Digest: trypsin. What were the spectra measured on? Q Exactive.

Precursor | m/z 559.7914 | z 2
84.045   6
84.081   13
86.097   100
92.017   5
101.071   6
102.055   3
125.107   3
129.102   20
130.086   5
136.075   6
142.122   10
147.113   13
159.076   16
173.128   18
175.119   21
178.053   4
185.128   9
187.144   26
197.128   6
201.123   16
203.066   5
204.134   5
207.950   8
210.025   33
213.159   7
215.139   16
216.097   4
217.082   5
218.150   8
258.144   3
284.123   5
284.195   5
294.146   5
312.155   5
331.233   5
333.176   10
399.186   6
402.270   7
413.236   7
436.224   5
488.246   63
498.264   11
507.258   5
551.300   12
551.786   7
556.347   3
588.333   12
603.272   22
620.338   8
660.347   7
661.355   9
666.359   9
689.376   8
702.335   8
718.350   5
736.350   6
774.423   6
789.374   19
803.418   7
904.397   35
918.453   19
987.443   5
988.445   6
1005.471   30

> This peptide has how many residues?
Residues: 11.

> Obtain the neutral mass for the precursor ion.
Evaluating 2 × (m/z − 1.00728) gives 1117.568 Da.

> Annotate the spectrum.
{"147.11": "y1 +K", "218.15": "y2 +A", "331.23": "y3 +L", "402.27": "y4 +A", "588.33": "y6 +GE", "689.38": "y7 +T", "803.42": "y8 +N", "918.45": "y9 +D", "201.12": "b2 +LS", "129.10": "y1-H2O", "130.09": "y1-NH3", "173.13": "a2", "84.05": "immonium E-H2O", "84.08": "immonium K-NH3", "86.10": "immonium L/I", "102.06": "immonium E"}

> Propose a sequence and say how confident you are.
LSDNTGEALAK, 90%

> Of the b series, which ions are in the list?
b2.

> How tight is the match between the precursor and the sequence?
Error +6.0 ppm vs. calculated m/z 559.7880.

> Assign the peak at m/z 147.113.
You are looking at y1 at m/z 147.113, which corresponds to the last residue (K), charge 1+.